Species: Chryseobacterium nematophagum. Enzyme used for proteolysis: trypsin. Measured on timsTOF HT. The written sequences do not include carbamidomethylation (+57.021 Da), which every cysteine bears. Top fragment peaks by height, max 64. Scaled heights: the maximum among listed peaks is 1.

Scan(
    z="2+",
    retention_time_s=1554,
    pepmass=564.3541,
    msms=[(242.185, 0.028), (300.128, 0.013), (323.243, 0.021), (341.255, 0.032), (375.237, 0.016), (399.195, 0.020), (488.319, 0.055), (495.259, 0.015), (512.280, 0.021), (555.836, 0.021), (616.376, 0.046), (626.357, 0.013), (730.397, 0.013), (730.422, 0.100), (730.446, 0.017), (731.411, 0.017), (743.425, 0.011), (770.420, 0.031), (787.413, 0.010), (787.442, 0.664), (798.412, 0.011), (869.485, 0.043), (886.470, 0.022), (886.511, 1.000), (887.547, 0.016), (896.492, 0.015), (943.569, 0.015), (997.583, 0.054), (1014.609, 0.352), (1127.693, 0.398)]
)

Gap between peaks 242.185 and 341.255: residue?
gap=99.070; residue=valine (V); residue mass=99.068

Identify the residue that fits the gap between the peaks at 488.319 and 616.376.
Gap 128.057: glutamine (Q), residue mass 128.059.

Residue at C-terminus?
The residue is arginine (R).

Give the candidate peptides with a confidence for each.
IKVGNQLVTR - 0.99

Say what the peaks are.
b2 (242.185) | internal GNQ (300.128) | b3-18 (323.243) | b3 (341.255) | y3 (375.237) | internal VGNQ (399.195) | y4 (488.319) | p-17^2 (555.836) | y5 (616.376) | y6 (730.422) | y7-17 (770.420) | y7 (787.442) | y8-17 (869.485) | y8 (886.511) | y9-17 (997.583) | y9 (1014.609) | p (1127.693)